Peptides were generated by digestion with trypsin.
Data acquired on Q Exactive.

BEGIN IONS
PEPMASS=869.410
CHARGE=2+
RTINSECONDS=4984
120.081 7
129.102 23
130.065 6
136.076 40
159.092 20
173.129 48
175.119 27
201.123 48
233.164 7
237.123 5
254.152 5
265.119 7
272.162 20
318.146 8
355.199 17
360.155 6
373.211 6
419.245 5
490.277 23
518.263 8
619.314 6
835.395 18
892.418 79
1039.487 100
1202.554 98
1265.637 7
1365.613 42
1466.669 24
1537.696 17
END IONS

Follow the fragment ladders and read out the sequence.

With m/z 869.410 and charge 2+, the precursor has a neutral mass of 1736.805 Da.

y ions, from the C-terminus, starting at water plus a proton (19.018):
y1 175.119: +156.101 = R
y3 419.245: +244.126 = a gap (could be F + P, or L/I + M, in either order)
y4 490.277: +71.032 = A
y5 619.314: +129.037 = E
y7 835.395: +216.081 = a gap (could be D + T, or E + S, in either order)
y8 892.418: +57.023 = G
y9 1039.487: +147.069 = F
y10 1202.554: +163.067 = Y
y11 1365.613: +163.059 = Y
y12 1466.669: +101.056 = T
y13 1537.696: +71.027 = A
How far from the last y ion to MH+? 200.12 = a gap (could be L/I + S, or T + V, in either order)

Reading from the N-terminal end, the b series starts at a proton (1.007):
b2 201.123: +200.116 = a gap (could be L/I + S, or T + V, in either order)
b3 272.162: +71.039 = A
b4 373.211: +101.049 = T

These singly charged ions give only part of the sequence: [gap 200.116]ATYYFG[gap 216.081]EA[gap 244.126]R.

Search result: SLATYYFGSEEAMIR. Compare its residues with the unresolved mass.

SL weighs 200.116, for the gap of 200.116.
SE weighs 216.075, for the gap of 216.081.
MI weighs 244.125, for the gap of 244.126.
Total: 1736.808 Da calculated, 1736.805 Da from the precursor.

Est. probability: 99%
Fragment ions:
1039.487	y9
1202.554	y10
892.418	y8
173.129	a2
201.123	b2
1365.613	y11
136.076	immonium Y
175.119	y1
1466.669	y12
490.277	y4
272.162	b3
835.395	y7
355.199	b4-H2O
1537.696	y13
518.263	b5-H2O
265.119	internal TY
120.081	immonium F
619.314	y5
373.211	b4
419.245	y3
254.152	b3-H2O
237.123	internal TY-CO